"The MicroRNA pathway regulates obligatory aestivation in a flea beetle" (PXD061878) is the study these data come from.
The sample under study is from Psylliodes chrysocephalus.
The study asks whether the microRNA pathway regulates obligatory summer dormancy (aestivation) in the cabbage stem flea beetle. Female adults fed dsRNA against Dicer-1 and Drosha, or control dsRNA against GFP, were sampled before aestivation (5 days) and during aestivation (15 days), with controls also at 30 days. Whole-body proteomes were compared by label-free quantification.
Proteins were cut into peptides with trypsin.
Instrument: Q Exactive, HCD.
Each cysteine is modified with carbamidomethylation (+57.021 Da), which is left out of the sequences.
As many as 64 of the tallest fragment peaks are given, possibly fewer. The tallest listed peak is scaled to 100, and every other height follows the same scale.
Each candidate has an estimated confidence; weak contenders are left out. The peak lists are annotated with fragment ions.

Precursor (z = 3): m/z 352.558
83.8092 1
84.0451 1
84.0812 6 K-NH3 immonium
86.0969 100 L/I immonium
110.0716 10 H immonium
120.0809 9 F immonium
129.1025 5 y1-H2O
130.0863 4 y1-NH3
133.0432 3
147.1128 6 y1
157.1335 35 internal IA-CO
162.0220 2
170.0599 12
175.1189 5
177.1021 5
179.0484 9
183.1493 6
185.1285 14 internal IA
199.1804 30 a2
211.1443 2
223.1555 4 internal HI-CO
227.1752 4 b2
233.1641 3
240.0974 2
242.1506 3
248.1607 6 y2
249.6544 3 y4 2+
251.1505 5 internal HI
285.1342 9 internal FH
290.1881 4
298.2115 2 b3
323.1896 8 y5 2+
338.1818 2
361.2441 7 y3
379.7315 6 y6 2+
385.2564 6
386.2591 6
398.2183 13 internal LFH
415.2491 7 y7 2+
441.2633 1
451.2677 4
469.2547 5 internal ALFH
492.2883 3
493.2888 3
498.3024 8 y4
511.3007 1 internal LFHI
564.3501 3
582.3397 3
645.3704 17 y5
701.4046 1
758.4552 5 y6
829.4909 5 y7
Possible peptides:
- LIALFHITK | 99%
PTMs: none; Explained intensity: 79%; Bond coverage: 7 of 8; Protein match: Uncharacterized protein (PSYICH_LOCUS15502, A0A9P0DDX2); Position in protein: 221-229; Precursor neutral mass: 1054.652 Da; Stretches of unproven order: none